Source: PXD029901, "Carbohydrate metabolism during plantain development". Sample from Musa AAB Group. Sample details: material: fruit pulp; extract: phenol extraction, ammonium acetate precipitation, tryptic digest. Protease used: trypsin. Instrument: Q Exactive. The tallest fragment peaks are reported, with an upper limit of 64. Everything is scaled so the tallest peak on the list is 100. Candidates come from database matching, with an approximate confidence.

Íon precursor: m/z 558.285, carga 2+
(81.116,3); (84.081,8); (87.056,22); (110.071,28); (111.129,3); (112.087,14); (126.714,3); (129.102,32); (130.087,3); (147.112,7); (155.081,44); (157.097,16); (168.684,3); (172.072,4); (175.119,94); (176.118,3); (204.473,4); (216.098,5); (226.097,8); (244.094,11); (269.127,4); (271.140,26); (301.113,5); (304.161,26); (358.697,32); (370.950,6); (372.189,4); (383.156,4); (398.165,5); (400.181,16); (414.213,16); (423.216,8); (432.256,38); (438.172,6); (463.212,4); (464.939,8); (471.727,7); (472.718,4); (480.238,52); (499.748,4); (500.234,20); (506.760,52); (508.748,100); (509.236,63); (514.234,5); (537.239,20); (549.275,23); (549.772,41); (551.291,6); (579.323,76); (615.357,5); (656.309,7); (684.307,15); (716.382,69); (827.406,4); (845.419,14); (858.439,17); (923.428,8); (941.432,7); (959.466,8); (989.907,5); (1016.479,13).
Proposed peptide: VGNEHFKER 99%
Share of listed intensity explained: 77%
Bond coverage: 8 of 8
Protein match: (wild Malaysian banana) hypothetical protein (GSMUA_91550.1, A0A804KCN8)
Peak labels:
mz,ion
84.08,immonium K-NH3
87.06,immonium N
110.07,immonium H
112.09,immonium R-NH3
129.10,a_2+
157.10,b_2+
172.07,GN internal
175.12,y_1+
216.10,NE-CO internal
244.09,NE internal
269.13,b_5++
271.14,b_3+
301.11,GNE internal
304.16,y_2+
358.70,y_5++
372.19,a_4+
383.16,b_4-NH3+
400.18,b_4+
414.21,y_6-H2O++
423.22,y_6++
432.26,y_3+
438.17,GNEH internal
471.73,y_7-NH3++
480.24,y_7++
500.23,y_8-NH3++
508.75,y_8++
537.24,b_5+
549.28,precursor-H2O++
549.77,precursor-NH3++
579.32,y_4+
656.31,a_6+
684.31,b_6+
716.38,y_5+
827.41,y_6-H2O+
845.42,y_6+
923.43,b_8-H2O+
959.47,y_7+
1016.48,y_8+